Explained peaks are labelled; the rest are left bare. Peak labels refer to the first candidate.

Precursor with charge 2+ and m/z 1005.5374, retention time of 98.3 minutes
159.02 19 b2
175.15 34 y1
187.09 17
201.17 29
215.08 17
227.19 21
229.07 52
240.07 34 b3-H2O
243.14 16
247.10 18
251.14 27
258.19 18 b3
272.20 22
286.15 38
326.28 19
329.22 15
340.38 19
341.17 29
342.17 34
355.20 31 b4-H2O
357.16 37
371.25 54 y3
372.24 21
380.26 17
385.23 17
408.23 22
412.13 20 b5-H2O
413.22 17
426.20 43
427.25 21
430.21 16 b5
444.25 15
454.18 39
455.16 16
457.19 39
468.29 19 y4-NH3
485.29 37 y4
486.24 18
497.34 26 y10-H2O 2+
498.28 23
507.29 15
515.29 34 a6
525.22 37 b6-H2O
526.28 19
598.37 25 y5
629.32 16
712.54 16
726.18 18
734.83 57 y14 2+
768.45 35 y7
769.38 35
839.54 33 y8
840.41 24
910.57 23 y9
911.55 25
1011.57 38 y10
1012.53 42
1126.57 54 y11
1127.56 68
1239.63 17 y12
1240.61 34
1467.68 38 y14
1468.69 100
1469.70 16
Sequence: ASVN[+0.9840]GLPMIDTAAGLLNPVR, probable, 90%
Mods: deamidation on N4 | Molecular formula: C87H148N24O28S | Calculated monoisotopic mass: 2009.0616 Da | Bond coverage: 14 of 19 | Measured neutral mass: 2009.060 Da | Stretches of unproven order: A1-S2, N4-G5, P7-M8, G14-L15, P18-V19

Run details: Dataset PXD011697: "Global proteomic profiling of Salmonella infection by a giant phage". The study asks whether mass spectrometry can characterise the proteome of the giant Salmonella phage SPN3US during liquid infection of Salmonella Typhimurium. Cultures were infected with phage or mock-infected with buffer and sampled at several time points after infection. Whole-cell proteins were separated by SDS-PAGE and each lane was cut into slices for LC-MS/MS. The sample: organism: Salmonella enterica serovar Typhimurium; material: cells; medium: M9CA medium with glucose. Protease for the digest: trypsin. Instrument used: Orbitrap Fusion Lumos. Low-resolution MS/MS; allow 0.5 m/z on fragment masses.